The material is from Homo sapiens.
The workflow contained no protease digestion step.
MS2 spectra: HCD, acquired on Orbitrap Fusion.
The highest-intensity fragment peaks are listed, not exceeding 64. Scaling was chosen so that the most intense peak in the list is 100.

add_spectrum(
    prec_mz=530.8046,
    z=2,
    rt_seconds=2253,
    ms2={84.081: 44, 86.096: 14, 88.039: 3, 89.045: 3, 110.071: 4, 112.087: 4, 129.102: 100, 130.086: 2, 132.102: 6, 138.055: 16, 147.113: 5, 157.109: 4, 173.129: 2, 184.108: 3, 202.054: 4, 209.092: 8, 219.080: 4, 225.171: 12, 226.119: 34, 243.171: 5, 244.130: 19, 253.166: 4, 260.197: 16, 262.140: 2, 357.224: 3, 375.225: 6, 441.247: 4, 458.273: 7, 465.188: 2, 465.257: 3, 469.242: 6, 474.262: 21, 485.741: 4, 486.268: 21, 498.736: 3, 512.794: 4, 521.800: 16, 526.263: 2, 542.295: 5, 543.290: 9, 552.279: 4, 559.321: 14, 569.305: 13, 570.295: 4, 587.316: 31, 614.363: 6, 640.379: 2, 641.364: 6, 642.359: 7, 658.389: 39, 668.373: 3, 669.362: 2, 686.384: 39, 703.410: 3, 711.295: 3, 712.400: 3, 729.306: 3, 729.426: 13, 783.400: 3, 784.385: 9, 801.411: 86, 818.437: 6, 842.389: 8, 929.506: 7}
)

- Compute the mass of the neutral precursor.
  1059.595 Da, i.e. (m/z − 1.00728) × 2.

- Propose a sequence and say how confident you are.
  - RLSETVDKL - 0.99

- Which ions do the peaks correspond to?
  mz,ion
84.081,imm K-NH3
86.096,imm L/I
88.039,imm D
112.087,imm R-NH3
132.102,y1
243.171,y2-NH3
253.166,b2-NH3
260.197,y2
357.224,b3
375.225,y3
458.273,a4
465.257,b8^2+
469.242,b4-NH3
486.268,b4
521.800,precursor-H2O^2+
559.321,a5
569.305,b5-H2O
570.295,b5-NH3
587.316,b5
658.389,a6
668.373,b6-H2O
669.362,b6-NH3
686.384,b6
783.400,b7-H2O
784.385,b7-NH3
801.411,b7
929.506,b8